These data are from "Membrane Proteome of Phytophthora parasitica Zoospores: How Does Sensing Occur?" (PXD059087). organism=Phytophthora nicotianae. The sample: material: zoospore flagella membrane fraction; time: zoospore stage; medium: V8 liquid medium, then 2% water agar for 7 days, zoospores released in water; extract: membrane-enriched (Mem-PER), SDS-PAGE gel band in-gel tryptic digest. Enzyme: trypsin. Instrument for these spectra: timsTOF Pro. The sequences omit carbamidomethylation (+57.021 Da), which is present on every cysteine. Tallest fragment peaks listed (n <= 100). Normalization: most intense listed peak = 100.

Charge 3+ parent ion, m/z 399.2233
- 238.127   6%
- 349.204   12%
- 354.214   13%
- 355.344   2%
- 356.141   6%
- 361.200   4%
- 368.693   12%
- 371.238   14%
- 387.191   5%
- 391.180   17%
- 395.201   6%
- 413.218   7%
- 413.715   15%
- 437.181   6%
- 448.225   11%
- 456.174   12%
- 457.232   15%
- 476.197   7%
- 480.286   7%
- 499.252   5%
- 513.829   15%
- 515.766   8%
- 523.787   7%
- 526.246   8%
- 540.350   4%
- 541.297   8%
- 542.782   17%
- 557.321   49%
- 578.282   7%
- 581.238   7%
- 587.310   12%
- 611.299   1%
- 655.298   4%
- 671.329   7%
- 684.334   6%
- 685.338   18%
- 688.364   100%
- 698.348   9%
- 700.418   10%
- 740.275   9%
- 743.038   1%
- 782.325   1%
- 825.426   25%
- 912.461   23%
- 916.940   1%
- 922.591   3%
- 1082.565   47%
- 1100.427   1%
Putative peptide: LGLSHMWPVR
Conf.: high, 99%
Lower-ranked matches: none in contention
Modified residues: none
Error: +12.4 ppm
Intensity explained: 51%
Backbone bonds with an ion: 6 of 9
From protein: H(+)-transporting two-sector ATPase (AM587_10013361, W2I7V0)
Protein positions: 206-215
Neutral mass: 1194.648 Da
Residues the ladder does not order: G2-L3, P8-R10
Assignments: 354.214: y3-NH3; 356.141: int. SHM; 371.238: y3; 413.218: y6++; 448.225: y7-NH3++; 557.321: y4; 671.329: y5-NH3; 688.364: y5; 825.426: y6; 912.461: y7; 1082.565: y9